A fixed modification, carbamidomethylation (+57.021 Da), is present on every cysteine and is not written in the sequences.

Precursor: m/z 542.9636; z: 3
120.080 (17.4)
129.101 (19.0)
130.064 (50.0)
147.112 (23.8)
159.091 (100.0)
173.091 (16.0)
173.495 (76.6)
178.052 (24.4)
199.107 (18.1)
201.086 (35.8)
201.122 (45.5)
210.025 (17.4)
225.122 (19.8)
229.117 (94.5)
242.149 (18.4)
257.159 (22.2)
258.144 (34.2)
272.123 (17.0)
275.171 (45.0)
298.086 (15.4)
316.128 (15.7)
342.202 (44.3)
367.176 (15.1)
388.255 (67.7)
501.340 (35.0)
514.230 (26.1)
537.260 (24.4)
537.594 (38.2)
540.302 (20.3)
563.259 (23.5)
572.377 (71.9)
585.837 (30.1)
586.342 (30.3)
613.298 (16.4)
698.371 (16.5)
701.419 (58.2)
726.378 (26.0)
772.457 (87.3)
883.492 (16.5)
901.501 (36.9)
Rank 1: VELPTWEAEAIIQK
Est. probability: 99%
Bonds covered: 11 of 13; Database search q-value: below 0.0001; Source protein: Phosphatidylinositol 3,4,5-trisphosphate 5-phosphatase 1 (Inpp5d, Q9ES52); Position in protein: 595-608; Taxon: Mus musculus; Residues the ladder does not order: V1-E2, P4-T5
Annotated peaks: y1-H2O = 129.101, y1 = 147.112, imm. W = 159.091, internal-EA-CO = 173.091, internal-PT = 199.107, internal-EA = 201.086, a2 = 201.122, b2 = 229.117, internal-IQ = 242.149, y2-H2O = 257.159, y2-NH3 = 258.144, internal-AEA = 272.123, y2 = 275.171, internal-WE = 316.128, b3 = 342.202, y3 = 388.255, y4 = 501.340, internal-PTWE = 514.230, b5 = 540.302, y5 = 572.377, y6 = 701.419, b6 = 726.378, y7 = 772.457, y8-H2O = 883.492, y8 = 901.501

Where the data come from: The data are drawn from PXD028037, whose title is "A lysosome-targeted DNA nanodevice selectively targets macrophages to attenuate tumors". This one is from Mus musculus. The study asks why tumor-associated macrophages cross-present antigens poorly, linking this to hyperactive lysosomal cysteine protease activity, and tests a lysosome-targeted DNA nanodevice (E64-DNA) that inhibits these proteases in mouse tumor models. Proteomics compared whole-cell lysates of M1 and M2 bone marrow-derived macrophages and sorted M1-like and M2-like tumor-associated macrophages. The digest was prepared with trypsin. Recorded with HCD fragmentation (instrument: Orbitrap Fusion Lumos).